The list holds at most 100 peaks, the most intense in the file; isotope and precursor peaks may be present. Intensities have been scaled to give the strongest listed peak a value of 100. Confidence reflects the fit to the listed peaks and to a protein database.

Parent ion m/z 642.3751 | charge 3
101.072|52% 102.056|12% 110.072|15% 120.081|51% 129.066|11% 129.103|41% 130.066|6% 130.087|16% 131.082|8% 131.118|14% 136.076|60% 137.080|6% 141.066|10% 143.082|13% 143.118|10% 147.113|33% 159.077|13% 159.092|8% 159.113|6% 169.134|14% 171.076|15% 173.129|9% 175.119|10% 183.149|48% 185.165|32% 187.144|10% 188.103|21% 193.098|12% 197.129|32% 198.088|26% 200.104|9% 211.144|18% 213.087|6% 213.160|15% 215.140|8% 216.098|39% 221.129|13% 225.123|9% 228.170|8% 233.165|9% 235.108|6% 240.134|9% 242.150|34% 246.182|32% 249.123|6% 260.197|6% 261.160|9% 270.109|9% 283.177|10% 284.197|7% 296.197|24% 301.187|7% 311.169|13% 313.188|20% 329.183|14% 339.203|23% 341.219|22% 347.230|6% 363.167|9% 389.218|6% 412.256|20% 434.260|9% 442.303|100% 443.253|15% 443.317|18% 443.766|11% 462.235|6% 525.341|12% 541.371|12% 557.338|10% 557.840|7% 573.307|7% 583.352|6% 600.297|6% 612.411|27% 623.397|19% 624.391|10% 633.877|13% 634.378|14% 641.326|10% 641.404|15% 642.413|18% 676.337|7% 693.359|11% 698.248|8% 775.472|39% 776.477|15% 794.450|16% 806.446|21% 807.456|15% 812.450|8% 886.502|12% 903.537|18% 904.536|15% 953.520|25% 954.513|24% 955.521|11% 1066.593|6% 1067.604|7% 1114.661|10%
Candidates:
1) VLQALGTEPIQYAVPVVK [very high, 99%]
Monoisotopic mass: 1924.1033 Da
Precursor mass error: +0.1 ppm
Explained intensity: 46%
Cleavages seen: 13 of 17
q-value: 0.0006
Taxon: Pteropus alecto
Measured neutral mass: 1924.103 Da
Stretches of unproven order: V1-L2, G6-E8, P9-I10
Identified fragments: 147.113 [y1] | 246.182 [y2] | 173.129 [y3²⁺] | 442.303 [y4] | 541.371 [y5] | 612.411 [y6] | 775.472 [y7] | 903.537 [y8] | 557.338 [y10²⁺] | 213.160 [b2] | 341.219 [b3] | 412.256 [b4] | 525.341 [b5] | 812.450 [b8] | 129.103 [y1-H2O] | 130.087 [y1-NH3] | 228.170 [y2-H2O] | 886.502 [y8-NH3] | 185.165 [a2] | 242.150 [int ALG] | 296.197 [int VPV] | 313.188 [int LQA] | 339.203 [int PIQ] | 363.167 [int QYA] | 462.235 [int QYAV] | 573.307 [int PIQYA] | 101.072 [imm. Q] | 102.056 [imm. E] | 136.076 [imm. Y] | 137.080 [imm. Y+i] | 557.840 [y10²⁺+i] | 776.477 [y7+i] | 904.536 [y8+i]

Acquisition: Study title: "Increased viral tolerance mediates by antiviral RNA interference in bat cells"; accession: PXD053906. Species sampled: Pteropus alecto. The sample: strain: PaKi (bat kidney cell line); material: cell lysate immunoprecipitate; treatment: Sindbis virus (SINV-GFP) infection; dose: MOI 0.5; time: 24 h post infection; extract: IgG control pull-down. The enzyme used for digestion was trypsin. Peptides were fragmented with HCD and the spectra were recorded on Q Exactive HF.